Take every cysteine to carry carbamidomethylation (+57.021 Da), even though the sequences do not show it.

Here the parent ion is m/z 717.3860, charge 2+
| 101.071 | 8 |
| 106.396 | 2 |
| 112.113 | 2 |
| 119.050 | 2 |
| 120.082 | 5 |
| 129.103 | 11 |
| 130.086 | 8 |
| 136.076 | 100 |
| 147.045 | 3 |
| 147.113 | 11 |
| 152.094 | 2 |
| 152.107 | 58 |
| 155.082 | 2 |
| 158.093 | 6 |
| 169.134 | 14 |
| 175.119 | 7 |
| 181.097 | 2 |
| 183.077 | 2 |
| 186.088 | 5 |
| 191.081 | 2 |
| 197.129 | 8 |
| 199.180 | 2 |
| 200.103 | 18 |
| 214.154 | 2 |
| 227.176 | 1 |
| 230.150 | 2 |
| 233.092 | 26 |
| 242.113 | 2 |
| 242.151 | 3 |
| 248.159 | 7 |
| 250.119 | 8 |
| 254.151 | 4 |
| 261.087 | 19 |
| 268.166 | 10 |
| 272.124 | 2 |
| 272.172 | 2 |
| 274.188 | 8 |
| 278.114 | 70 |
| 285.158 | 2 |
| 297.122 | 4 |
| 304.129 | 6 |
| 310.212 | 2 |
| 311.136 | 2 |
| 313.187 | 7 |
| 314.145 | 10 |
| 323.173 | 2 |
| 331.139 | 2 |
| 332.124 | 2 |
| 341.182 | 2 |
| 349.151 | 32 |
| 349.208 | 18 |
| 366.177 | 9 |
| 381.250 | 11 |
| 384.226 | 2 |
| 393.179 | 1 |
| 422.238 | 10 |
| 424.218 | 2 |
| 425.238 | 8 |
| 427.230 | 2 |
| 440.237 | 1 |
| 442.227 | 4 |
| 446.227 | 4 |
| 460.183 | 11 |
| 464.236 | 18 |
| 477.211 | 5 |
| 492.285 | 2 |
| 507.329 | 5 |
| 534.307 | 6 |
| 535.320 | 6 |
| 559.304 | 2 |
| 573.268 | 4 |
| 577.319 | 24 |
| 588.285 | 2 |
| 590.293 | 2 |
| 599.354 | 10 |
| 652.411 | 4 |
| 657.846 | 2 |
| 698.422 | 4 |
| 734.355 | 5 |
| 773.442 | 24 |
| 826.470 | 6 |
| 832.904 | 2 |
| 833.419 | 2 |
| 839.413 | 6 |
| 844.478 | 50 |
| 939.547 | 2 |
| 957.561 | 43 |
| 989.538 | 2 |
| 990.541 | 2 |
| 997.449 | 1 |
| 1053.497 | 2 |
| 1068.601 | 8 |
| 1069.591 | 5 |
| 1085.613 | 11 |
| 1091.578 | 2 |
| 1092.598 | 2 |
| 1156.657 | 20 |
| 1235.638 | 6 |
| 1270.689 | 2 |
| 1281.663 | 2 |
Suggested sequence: YNAQLAK[Crotonyl]LDTTK
Conf.: 99%
Modifications: crotonylation on K7; Formula: C64H104N16O21; Matched intensity: 69%; Bond coverage: 11 of 11; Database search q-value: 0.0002; Source protein: PTS system mannose-specific EIIAB component (manX, P69799); Position in protein: 49-60; Organism: Escherichia coli; Neutral mass: 1432.757 Da; Order not shown by the fragments: none
Fragment annotation: 101.071 [imm. Q]; 129.103 [y1-18]; 130.086 [y1-17]; 136.076 [imm. Y]; 147.113 [y1]; 158.093 [NA-28 internal]; 186.088 [NA internal]; 200.103 [AQ internal]; 214.154 [QL-28 internal]; 230.150 [y2-18]; 242.151 [QL internal]; 248.159 [y2]; 250.119 [a2]; 261.087 [b2-17]; 268.166 [AK[Crotonyl] internal]; 278.114 [b2]; 310.212 [K[Crotonyl]L internal]; 313.187 [AQL internal]; 314.145 [NAQ internal]; 331.139 [b3-18]; 332.124 [b3-17]; 349.151 [b3]; 349.208 [y3]; 381.250 [LAK[Crotonyl] internal]; 384.226 [AQLA internal]; 425.238 [K[Crotonyl]LD internal]; 427.230 [NAQL internal]; 446.227 [y4-18]; 460.183 [b4-17]; 464.236 [y4]; 477.211 [b4]; 534.307 [y9-18^2]; 559.304 [y5-18]; 573.268 [b5-17]; 577.319 [y5]; 590.293 [b5]; 773.442 [y6]; 826.470 [y7-18]; 844.478 [y7]; 939.547 [y8-18]; 957.561 [y8]; 1068.601 [y9-17]; 1085.613 [y9]; 1156.657 [y10]; 1270.689 [y11]

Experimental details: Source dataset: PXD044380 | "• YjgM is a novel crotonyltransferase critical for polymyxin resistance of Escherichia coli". The origin of the sample is Escherichia coli. The sample: material: whole-cell protein; genotype: wild type; extract: crotonyl-lysine peptide enrichment. Cleavage enzyme: trypsin. Setup: Q Exactive, HCD.